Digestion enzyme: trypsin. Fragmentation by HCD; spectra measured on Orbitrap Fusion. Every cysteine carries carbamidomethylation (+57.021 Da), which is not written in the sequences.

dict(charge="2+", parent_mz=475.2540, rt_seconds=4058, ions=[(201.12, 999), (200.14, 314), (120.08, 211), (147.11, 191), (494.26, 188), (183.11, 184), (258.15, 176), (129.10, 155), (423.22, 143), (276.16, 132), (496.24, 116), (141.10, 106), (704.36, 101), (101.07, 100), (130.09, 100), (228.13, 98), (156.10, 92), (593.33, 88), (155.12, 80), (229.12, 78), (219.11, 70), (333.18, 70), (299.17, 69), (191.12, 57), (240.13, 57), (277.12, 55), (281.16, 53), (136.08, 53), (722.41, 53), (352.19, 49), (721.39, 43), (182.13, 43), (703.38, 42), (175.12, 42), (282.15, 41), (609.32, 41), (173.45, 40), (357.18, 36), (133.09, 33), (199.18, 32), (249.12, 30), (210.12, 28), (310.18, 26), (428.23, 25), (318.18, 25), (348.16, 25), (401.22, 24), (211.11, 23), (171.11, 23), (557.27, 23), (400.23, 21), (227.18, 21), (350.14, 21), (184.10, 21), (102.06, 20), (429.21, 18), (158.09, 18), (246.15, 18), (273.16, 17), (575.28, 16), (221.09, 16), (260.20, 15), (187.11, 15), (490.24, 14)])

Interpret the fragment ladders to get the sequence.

The precursor has m/z 475.2540 and charge 2+, which gives a neutral mass of 948.493 Da.

The y ions, taken from the C-terminus, build up from water plus a proton (19.018):
y1 147.11: +128.09 = K
y2 276.16: +129.05 = E
y3 423.22: +147.06 = F
y4 494.26: +71.04 = A
y5 593.33: +99.07 = V
y6 721.39: +128.06 = Q
What remains between the final y ion and the whole peptide (MH+)? 228.11 = possibly D + L/I, or E + V, or M + P

b ladder, read from the N-terminal end, beginning with a proton (1.007):
b2 229.12: +228.11 = possibly D + L/I, or E + V, or M + P
b3 357.18: +128.06 = Q

These steps get as far as [228.11 Da]QVAFEK, leaving the gaps open.

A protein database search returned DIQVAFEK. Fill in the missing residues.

The gap of 228.11 is DI, calculated 228.111.
The peptide's calculated mass is 948.492 Da.

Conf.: 0.99
Peak assignments:
101.07 → imm. Q
102.06 → imm. E
120.08 → imm. F
129.10 → y1-H2O
130.09 → y1-NH3
147.11 → y1
171.11 → VA internal
191.12 → AF-CO internal
200.14 → QV-CO internal
201.12 → a2
211.11 → b2-H2O
219.11 → AF internal
228.13 → QV internal
229.12 → b2
249.12 → FE-CO internal
258.15 → y2-H2O
276.16 → y2
277.12 → FE internal
299.17 → QVA internal
318.18 → VAF internal
348.16 → AFE internal
352.19 → y6-H2O^2+
357.18 → b3
423.22 → y3
494.26 → y4
593.33 → y5
703.38 → y6-H2O
704.36 → y6-NH3
721.39 → y6